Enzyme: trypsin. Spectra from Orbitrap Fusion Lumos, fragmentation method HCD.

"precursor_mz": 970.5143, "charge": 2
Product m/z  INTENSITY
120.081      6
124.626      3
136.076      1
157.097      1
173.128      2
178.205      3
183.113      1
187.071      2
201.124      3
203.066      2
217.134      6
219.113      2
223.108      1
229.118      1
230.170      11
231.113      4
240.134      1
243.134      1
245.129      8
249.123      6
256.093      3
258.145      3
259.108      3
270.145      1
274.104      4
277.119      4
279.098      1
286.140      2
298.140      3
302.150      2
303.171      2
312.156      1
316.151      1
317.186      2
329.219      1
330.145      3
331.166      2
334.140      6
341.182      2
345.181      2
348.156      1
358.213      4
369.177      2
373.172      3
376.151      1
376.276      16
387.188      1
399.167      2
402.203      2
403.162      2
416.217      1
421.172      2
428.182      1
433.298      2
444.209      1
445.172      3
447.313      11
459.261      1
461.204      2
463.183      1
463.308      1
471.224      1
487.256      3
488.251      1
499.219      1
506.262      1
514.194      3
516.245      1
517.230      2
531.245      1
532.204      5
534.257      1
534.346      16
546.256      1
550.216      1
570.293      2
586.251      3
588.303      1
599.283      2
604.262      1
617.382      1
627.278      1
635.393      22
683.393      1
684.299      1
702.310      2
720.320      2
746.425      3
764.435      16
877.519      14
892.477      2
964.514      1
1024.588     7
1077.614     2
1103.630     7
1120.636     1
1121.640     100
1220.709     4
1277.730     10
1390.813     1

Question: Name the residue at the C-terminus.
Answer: Lysine, K.

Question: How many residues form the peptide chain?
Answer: It has 16 residues.

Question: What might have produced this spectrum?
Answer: EFADSLGVPFLETSAK(+229.16)
Estimated probability: 0.99

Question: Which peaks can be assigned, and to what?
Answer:
* 120.081 = immonium F
* 157.097 = internal GV
* 173.128 = internal SL-CO
* 183.113 = internal SL-H2O
* 187.071 = internal AD
* 201.124 = internal SL
* 203.066 = internal DS
* 217.134 = internal PF-CO
* 219.113 = internal FA
* 230.170 = tag ion
* 240.134 = internal SLG-H2O
* 243.134 = internal LE
* 245.129 = internal PF
* 249.123 = a2
* 256.093 = internal ADS-H2O
* 258.145 = internal SLG
* 259.108 = b2-H2O
* 274.104 = internal ADS
* 277.119 = b2
* 298.140 = internal DSL-H2O
* 316.151 = internal DSL
* 330.145 = b3-H2O
* 334.140 = internal FAD
* 348.156 = b3
* 358.213 = internal PFL
* 373.172 = internal DSLG
* 376.276 = y1
* 387.188 = internal ADSL
* 421.172 = internal FADS
* 445.172 = b4-H2O
* 447.313 = y2
* 463.183 = b4
* 487.256 = internal PFLE
* 532.204 = b5-H2O
* 534.346 = y3
* 550.216 = b5
* 588.303 = internal PFLET
* 617.382 = y4-H2O
* 635.393 = y4
* 702.310 = b7-H2O
* 720.320 = b7
* 746.425 = y5-H2O
* 764.435 = y5
* 877.519 = y6
* 1024.588 = y7
* 1103.630 = y8-H2O
* 1121.640 = y8
* 1220.709 = y9
* 1277.730 = y10
* 1390.813 = y11

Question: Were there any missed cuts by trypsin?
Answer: No, none.

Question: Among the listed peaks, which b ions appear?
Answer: b2, b3, b4, b5 and b7.

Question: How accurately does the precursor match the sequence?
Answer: m/z calculated: 970.5144. Resulting error: -0.1 ppm.

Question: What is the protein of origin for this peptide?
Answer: Ras-related protein Rab-1B (Rab1b, Q9D1G1), residues 138 to 153.